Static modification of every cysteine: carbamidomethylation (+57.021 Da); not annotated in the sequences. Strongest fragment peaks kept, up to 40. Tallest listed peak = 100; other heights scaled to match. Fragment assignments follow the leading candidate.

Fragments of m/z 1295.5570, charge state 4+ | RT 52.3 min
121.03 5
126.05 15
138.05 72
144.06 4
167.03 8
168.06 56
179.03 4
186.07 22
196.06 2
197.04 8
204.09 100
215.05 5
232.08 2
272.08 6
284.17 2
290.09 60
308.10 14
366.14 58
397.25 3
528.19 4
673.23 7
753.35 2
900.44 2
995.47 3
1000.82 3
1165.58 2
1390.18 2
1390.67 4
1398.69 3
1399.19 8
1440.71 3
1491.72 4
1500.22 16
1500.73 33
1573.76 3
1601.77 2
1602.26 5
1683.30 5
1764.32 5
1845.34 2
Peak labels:
m/z 204.09: ox HexNAc
m/z 138.05: ox HexNAc fragment
m/z 290.09: ox NeuGc-H2O
m/z 366.14: ox HexHexNAc
m/z 168.06: ox HexNAc-2H2O
m/z 1500.73: Y1^2 13C
m/z 186.07: ox HexNAc-H2O
m/z 1500.22: Y1^2
m/z 308.10: ox NeuGc
m/z 1399.19: Y0^2 13C
m/z 1602.26: Y2^2 13C
m/z 528.19: ox Hex2HexNAc
m/z 144.06: ox HexNAc fragment
m/z 1398.69: Y0^2
m/z 1440.71: b13
m/z 397.25: y3
m/z 995.47: b9
m/z 753.35: b7
m/z 1601.77: Y2^2
m/z 1165.58: b11
m/z 900.44: y8
m/z 284.17: y2
Best match: GDTHTQILEGLQFN[+2382.8202]LTQTSEADIHK (strong)
Modifications: an N-glycan of composition HexNAc4Hex5Fuc1NeuGc2 on N14
Precursor mass error: +1.2 ppm
Matched intensity: 84%
Bond coverage: 7 of 24
Residues the ladder does not order: G1-I7, L8-E9, G10-L11, Q12-F13, N14-Q17, T18-D22, H24-K25

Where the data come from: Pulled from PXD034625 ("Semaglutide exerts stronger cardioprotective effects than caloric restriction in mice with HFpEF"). The sample under study is from Mus musculus. Sample details: material: blood plasma. The proteins were cleaved with trypsin. Fragmentation technique: HCD.